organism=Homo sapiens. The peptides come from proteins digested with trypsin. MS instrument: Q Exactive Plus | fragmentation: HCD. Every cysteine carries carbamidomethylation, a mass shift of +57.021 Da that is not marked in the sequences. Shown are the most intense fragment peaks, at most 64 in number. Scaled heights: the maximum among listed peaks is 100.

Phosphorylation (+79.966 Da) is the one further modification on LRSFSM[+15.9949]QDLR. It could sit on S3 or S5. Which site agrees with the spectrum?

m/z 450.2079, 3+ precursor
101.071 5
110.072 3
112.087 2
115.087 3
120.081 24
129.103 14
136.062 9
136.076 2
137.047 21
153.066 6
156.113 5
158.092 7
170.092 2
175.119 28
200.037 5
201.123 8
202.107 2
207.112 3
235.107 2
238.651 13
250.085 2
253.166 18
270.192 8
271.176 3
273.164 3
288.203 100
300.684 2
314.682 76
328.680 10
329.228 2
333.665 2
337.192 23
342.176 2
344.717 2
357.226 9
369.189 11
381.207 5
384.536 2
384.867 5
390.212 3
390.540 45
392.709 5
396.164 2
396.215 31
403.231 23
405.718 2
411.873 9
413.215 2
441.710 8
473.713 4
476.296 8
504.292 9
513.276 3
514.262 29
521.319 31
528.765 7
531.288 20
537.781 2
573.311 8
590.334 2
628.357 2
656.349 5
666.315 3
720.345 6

For b3 at 357.226 and b4 at 504.292, S5 gives a match and placement on S3 gives none. Site: S5. Peptide: LRSFS[+79.9663]M[+15.9949]QDLR.

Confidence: high
Labelled peaks:
immonium Q	101.071
immonium R-NH3	112.087
immonium F	120.081
y1-NH3	158.092
y1	175.119
internal-SF-CO	207.112
internal-SF	235.107
b2-NH3	253.166
b2	270.192
y2-NH3	271.176
y2	288.203
a3	329.228
b3	357.226
y3	403.231
a4	476.296
b4	504.292
y4-H2O	513.276
y4-NH3	514.262
y4	531.288
b5-H3PO4	573.311
b6-H3PO4	720.345